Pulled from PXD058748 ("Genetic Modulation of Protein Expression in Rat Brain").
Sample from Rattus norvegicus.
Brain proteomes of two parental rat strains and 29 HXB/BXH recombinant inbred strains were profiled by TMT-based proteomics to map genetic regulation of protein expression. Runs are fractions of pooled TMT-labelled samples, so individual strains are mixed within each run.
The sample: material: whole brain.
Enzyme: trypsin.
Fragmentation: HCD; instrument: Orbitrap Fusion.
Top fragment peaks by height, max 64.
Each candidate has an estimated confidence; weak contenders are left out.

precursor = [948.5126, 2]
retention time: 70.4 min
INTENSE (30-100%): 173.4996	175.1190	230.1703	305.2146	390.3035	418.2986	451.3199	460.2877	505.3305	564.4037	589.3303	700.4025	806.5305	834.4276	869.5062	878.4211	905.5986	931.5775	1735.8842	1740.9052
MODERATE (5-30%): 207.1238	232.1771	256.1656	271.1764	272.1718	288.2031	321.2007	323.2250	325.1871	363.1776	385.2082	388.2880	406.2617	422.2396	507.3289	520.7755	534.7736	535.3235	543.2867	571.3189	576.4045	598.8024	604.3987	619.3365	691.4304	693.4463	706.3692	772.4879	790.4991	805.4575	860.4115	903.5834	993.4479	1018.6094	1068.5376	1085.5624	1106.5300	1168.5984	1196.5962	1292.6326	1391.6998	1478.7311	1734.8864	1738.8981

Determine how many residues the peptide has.
15 residues long.

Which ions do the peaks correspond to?
y(1) +R = 175.1190 | y(2) +I = 288.2031 | y(4) +AT = 460.2877 | y(5) +E = 589.3303 | y(8) +SSD = 878.4211 | y(9) +D = 993.4479 | y(10) +I = 1106.5300 | y(12) +SV = 1292.6326 | y(13) +V = 1391.6998 | y(14) +S = 1478.7311 | b(1) +(tmtpro)-L = 418.2986 | b(2) +S = 505.3305 | b(3) +V = 604.3987 | b(4) +S = 691.4304 | b(5) +V = 790.4991 | b(6) +I = 903.5834 | b(7) +D = 1018.6094 | y(2)-NH3 = 271.1764 | y(5)-H2O = 571.3189 | y(8)-H2O = 860.4115 | b(5)-H2O = 772.4879 | a(1) = 390.3035 | a(3) = 576.4045 | cleaved tag = 305.2146

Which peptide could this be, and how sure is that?
(tmtpro)-LSVSVIDSSDEATIR (prob. 0.99)

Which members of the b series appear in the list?
b1, b2, b3, b4, b5, b6 and b7.